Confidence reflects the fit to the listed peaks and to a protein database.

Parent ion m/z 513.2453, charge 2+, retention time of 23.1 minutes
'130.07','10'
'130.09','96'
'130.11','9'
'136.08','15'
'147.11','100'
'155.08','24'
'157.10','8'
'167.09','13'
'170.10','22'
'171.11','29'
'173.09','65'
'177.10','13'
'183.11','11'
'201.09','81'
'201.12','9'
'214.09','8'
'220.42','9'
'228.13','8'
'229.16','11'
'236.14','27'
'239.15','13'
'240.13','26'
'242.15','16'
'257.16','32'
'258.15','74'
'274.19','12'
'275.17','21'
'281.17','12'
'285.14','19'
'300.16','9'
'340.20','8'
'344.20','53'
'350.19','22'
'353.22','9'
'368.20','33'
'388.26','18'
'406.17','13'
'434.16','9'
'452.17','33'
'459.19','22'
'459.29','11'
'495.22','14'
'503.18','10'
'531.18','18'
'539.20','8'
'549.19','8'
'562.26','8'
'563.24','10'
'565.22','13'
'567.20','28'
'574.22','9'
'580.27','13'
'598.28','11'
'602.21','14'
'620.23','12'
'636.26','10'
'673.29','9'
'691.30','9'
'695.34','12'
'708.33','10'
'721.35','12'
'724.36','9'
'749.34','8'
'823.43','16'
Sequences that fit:
1) AEVQDALQK with an aluminium ion in place of three protons (+23.958 Da); the site is not settled | very likely
Species: Equus caballus; Precursor neutral mass: 1024.476 Da
Ions assigned: 130.09 y1-NH3, 147.11 y1, 173.09 a2, 201.09 b2, 228.13 internal VQ, 242.15 internal LQ, 257.16 y2-H2O, 258.15 y2-NH3, 275.17 y2, 300.16 b3, 388.26 y3, 452.17 internal QD[+23.9581]AL, 459.29 y4, 539.20 a5, 549.19 b5-H2O, 567.20 b5, 580.27 y5-H2O, 598.28 y5, 620.23 b6-H2O, 708.33 y6-H2O

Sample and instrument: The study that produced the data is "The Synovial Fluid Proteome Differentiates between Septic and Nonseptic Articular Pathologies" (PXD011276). organism=Equus caballus. Sample details: material: synovial fluid; health: osteochondrosis; extract: ProteoMiner low-abundance protein enrichment, on-bead tryptic digest. The protease here was trypsin. Run on Q Exactive.